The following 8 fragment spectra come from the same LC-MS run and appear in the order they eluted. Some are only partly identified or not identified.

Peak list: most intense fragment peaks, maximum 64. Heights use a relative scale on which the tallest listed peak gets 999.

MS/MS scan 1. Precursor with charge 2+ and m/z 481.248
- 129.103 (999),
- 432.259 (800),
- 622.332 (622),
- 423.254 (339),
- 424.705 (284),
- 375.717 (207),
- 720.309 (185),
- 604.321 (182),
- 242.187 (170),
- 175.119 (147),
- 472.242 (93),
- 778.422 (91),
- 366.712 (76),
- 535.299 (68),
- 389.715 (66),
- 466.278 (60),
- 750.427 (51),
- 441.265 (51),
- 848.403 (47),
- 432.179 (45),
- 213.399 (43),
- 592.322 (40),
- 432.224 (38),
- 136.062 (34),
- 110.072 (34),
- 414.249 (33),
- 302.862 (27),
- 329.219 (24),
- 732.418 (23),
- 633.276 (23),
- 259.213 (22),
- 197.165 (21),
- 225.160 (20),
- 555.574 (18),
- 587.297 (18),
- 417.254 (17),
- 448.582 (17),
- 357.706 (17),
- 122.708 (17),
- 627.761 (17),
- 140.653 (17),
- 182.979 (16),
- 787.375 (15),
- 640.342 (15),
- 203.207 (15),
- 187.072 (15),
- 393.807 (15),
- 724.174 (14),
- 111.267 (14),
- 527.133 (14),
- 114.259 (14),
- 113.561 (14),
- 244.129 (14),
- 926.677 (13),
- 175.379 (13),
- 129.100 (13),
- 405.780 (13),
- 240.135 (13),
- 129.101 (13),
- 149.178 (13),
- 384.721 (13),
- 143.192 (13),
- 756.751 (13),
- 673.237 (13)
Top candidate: IKSS(+79.97)YKR 99%
Matched peaks: y1 at 175.119, b2-NH3 at 225.160, b2 at 242.187, b3 at 329.219, y6-H3PO4++ at 375.717, y6++ at 424.705, precursor-H3PO4++ at 432.259, y3 at 466.278, precursor-H2O++ at 472.242, y4-H3PO4 at 535.299, y5-H3PO4 at 622.332, y4 at 633.276, y5 at 720.309, y6-H3PO4 at 750.427, b6 at 787.375, y6 at 848.403

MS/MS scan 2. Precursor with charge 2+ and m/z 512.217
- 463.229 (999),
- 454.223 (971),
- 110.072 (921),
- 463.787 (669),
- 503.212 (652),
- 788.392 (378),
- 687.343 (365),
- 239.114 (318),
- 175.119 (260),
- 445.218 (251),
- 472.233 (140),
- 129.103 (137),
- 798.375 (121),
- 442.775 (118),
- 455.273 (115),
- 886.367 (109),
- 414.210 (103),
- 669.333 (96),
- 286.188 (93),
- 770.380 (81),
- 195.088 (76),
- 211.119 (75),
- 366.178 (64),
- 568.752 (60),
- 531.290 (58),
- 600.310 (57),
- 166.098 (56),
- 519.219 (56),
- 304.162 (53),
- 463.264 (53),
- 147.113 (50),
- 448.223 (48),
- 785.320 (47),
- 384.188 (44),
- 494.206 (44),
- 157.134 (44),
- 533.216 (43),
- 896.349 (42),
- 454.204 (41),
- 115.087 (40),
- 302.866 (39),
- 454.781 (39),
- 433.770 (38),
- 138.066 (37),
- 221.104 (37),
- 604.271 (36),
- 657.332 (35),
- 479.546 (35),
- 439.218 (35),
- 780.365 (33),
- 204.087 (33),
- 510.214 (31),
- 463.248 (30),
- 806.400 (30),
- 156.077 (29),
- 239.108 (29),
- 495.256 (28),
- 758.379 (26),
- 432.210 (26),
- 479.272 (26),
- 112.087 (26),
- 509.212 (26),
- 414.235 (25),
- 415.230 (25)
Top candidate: HTSS(+79.97)NLER 75%; else HTS(+79.97)SNLER 25%
Matched peaks (first sequence): Imm-H at 110.072, Imm-R-NH3 at 112.087, y1 at 175.119, a2 at 211.119, b2-H2O at 221.104, b2 at 239.114, y2 at 304.162, precursor-H3PO4++ at 463.229, precursor-H2O++ at 503.212, b5-H3PO4 at 509.212, y4 at 531.290, y5-H3PO4 at 600.310, y6-H3PO4 at 687.343, y6 at 785.320, y7-H3PO4 at 788.392, y7 at 886.367

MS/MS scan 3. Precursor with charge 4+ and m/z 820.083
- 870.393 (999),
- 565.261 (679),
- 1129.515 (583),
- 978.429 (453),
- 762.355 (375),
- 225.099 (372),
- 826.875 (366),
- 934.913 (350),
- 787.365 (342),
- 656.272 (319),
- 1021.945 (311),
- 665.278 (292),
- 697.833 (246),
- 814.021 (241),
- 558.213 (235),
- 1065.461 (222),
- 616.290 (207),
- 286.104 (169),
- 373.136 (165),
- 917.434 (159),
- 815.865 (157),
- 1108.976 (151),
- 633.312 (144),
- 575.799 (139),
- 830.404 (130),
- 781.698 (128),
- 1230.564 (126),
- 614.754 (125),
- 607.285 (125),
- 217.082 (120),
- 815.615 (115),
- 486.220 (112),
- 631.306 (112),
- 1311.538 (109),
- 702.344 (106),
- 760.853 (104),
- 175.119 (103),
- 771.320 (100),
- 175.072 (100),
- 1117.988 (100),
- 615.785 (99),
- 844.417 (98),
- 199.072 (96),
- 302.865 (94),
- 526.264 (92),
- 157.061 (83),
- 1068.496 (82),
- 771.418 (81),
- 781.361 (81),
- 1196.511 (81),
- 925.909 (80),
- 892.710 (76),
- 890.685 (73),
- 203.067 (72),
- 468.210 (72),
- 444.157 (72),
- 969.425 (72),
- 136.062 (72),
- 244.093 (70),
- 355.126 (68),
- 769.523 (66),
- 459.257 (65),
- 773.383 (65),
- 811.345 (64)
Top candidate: DSTS(+79.97)LSSESSSSSSESEEEDVGEYRPHHR 20%; else DSTSLSS(+79.97)ESSSSSSESEEEDVGEYRPHHR 20%; else DST(+79.97)SLSSESSSSSSESEEEDVGEYRPHHR 15%; else DSTSLS(+79.97)SESSSSSSESEEEDVGEYRPHHR 15%
Matched peaks (first sequence): a2 at 175.072, y1 at 175.119, internal SE-H2O at 199.072, b2 at 203.067, internal SE at 217.082, b3-H2O at 286.104, b4-H3PO4 at 373.136, b5-H3PO4 at 486.220, y8++ at 526.264, y9++ at 575.799, y10++ at 633.312, y11++ at 697.833, y12++ at 762.355, y13++ at 826.875, y14++ at 870.393, y15-H2O++ at 925.909, y15++ at 934.913, y16-H2O++ at 969.425, y16++ at 978.429, y17++ at 1021.945, y18++ at 1065.461, y19++ at 1108.976

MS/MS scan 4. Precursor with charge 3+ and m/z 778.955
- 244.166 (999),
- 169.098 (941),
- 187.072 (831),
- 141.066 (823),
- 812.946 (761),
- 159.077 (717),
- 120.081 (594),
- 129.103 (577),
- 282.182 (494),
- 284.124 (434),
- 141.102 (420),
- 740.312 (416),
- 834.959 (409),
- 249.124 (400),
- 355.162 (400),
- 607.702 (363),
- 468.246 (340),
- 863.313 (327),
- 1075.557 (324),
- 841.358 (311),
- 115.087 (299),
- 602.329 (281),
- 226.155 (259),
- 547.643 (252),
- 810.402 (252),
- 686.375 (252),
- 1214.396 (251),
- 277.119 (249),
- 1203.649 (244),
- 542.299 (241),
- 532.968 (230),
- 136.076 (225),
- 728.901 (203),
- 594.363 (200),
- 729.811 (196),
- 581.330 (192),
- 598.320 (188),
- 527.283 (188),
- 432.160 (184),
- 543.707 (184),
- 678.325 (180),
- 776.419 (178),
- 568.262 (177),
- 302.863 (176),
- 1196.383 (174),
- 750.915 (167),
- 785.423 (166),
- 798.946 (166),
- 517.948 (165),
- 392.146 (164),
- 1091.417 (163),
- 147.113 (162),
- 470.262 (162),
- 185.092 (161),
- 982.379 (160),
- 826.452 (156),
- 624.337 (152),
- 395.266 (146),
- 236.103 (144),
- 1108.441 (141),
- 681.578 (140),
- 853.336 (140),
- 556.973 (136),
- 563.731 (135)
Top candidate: FEDEGAGFEESS(+79.97)ETGDYEEK 55%; else FEDEGAGFEES(+79.97)SETGDYEEK 35%
Matched peaks (first sequence): Imm-F at 120.081, y1-H2O at 129.103, Imm-Y at 136.076, y1 at 147.113, a2 at 249.124, b2 at 277.119, b3 at 392.146, y10-H3PO4++ at 563.731, y4 at 568.262, y6 at 740.312, y7 at 841.358, b8 at 853.336, b9 at 982.379

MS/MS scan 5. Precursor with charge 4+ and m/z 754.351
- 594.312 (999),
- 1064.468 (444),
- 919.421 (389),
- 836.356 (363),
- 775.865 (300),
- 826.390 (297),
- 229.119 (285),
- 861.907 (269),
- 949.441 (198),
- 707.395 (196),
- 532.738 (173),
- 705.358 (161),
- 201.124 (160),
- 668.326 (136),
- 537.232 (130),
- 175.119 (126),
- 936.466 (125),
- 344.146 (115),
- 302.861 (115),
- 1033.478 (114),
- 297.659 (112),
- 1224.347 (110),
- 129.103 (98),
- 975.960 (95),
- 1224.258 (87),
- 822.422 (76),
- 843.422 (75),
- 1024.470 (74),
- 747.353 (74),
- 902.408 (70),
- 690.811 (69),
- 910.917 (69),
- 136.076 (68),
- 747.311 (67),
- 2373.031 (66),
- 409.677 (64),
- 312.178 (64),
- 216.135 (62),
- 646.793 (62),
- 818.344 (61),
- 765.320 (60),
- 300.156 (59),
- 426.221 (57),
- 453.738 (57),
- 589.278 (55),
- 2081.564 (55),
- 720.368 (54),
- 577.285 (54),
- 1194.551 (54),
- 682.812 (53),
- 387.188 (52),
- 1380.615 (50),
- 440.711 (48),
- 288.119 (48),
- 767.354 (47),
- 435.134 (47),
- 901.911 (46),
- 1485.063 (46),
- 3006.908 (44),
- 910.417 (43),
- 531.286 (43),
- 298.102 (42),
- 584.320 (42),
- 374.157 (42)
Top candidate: KST(+79.97)PPSSAIDIDATGLDAEENDIPANHR 55%; else KSTPPS(+79.97)SAIDIDATGLDAEENDIPANHR 30%
Matched peaks (first sequence): y1 at 175.119, internal ID-CO at 201.124, b2 at 216.135, internal ID at 229.119, internal DAT at 288.119, y5++ at 297.659, internal AID at 300.156, y2 at 312.178, internal DID at 344.146, b7-H2O++ at 374.157, internal SAID at 387.188, b8-H2O++ at 409.677, y3 at 426.221, b10++ at 532.738, y5-NH3 at 577.285, b11++ at 589.278, y5 at 594.312, b12++ at 646.793, y12++ at 690.811, y6 at 707.395, b7-H2O at 747.311, y13++ at 747.353, b7 at 765.320, y14-NH3++ at 767.354, y14++ at 775.865, b8-H2O at 818.344, y7 at 822.422, y15++ at 826.390, b8 at 836.356, y16++ at 861.907, b18-H2O++ at 901.911, b18-NH3++ at 902.408, y17-H2O++ at 910.417, b18++ at 910.917, y17++ at 919.421, y8 at 936.466, b9 at 949.441, y18++ at 975.960, y19-H2O++ at 1024.470, y19++ at 1033.478, b10 at 1064.468, y10 at 1194.551, y12 at 1380.615

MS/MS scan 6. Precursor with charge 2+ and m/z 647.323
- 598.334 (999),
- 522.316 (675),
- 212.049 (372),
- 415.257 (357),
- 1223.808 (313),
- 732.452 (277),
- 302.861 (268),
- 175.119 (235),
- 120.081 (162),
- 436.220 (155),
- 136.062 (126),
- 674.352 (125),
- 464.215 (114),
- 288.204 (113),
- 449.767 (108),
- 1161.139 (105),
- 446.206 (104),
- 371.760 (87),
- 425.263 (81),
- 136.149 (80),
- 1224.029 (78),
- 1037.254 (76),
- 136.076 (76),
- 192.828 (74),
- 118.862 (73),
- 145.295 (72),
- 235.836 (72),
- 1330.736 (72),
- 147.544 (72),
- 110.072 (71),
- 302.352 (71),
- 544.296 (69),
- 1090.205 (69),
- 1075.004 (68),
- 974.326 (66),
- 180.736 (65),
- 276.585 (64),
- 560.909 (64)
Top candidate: (-17.03)-QSVS(+79.97)PPIPHLR 99%
Matched peaks: Imm-H at 110.072, y1 at 175.119, y2 at 288.204, y7++ at 415.257, y3 at 425.263, y8-H3PO4++ at 449.767, b5-H3PO4 at 464.215, y4 at 522.316, precursor-H3PO4++ at 598.334, b7-H3PO4 at 674.352, y6 at 732.452

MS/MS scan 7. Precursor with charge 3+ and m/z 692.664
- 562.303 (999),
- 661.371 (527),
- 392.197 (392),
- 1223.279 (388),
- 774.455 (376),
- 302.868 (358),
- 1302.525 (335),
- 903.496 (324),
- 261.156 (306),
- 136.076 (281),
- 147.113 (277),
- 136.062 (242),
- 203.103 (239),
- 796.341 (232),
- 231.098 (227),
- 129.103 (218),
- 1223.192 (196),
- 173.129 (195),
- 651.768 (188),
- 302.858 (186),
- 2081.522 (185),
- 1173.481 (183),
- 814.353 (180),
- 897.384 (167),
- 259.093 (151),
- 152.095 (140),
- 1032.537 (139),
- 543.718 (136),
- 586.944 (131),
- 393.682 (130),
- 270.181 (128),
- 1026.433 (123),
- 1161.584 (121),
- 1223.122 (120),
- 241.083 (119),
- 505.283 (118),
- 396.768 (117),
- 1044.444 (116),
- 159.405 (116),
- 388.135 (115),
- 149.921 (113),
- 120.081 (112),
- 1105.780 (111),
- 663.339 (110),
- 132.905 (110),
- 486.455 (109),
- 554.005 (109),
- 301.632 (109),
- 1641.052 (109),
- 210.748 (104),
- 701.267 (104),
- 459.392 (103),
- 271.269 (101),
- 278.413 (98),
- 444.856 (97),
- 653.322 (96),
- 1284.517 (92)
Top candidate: FRS(+79.97)ETITEEELVGLMNK 90%; else FRSET(+79.97)ITEEELVGLMNK 10%
Matched peaks (first sequence): Imm-F at 120.081, y1-H2O at 129.103, y1 at 147.113, internal ET-CO at 203.103, internal ET at 231.098, internal EE-H2O at 241.083, internal EE at 259.093, y2 at 261.156, internal LVG at 270.181, internal EEE at 388.135, y3 at 392.197, y4 at 505.283, y5 at 562.303, b10++ at 651.768, y6 at 661.371, b5 at 701.267, y7 at 774.455, b6-H2O at 796.341, b6 at 814.353, b7-H2O at 897.384, y8 at 903.496, b8-H2O at 1026.433, y9 at 1032.537, b8 at 1044.444, y10 at 1161.584, b9 at 1173.481, b10-H2O at 1284.517, b10 at 1302.525

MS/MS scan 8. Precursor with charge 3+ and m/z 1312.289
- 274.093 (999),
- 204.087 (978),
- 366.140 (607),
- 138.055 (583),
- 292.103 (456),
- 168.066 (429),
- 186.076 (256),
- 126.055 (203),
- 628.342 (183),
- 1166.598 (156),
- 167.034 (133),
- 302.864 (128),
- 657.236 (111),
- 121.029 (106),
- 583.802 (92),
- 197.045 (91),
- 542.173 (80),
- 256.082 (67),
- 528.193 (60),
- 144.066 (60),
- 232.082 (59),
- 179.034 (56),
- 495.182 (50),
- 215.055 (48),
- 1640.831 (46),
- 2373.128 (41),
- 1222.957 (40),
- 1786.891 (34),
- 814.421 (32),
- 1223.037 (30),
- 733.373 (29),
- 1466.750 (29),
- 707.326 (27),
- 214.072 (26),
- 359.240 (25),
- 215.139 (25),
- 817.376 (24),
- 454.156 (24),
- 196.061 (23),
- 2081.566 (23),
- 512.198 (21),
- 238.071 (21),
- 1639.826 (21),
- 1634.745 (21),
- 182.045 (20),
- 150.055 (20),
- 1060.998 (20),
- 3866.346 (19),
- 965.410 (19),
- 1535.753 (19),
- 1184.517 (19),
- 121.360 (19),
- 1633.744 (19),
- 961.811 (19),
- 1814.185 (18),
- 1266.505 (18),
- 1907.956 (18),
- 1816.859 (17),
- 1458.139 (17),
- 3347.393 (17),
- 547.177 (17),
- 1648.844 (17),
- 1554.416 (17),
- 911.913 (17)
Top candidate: TLYEEAEEANDLSQQVANLAIS(+79.97)PTTPGPTWPGDALR 75%; else TLYEEAEEANDLS(+79.97)QQVANLAISPTTPGPTWPGDALR 10%; else TLYEEAEEANDLSQQVANLAISPTT(+79.97)PGPTWPGDALR 5%
Matched peaks (first sequence): b2 at 215.139, y3 at 359.240, y11++ at 583.802, y6 at 628.342, b6 at 707.326, y14++ at 733.373, y7 at 814.421, b8 at 965.410, y11 at 1166.598, y17 at 1816.859

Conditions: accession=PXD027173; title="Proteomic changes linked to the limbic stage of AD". Source species: Homo sapiens. Sample conditions: material: brain tissue, entorhinal cortex; clinical group: Alzheimer's disease (Braak stage III-IV); extract: Fe(III)-IMAC phosphopeptide enrichment. The enzyme used for digestion was trypsin. Recorded with HCD fragmentation (instrument: Q Exactive HF).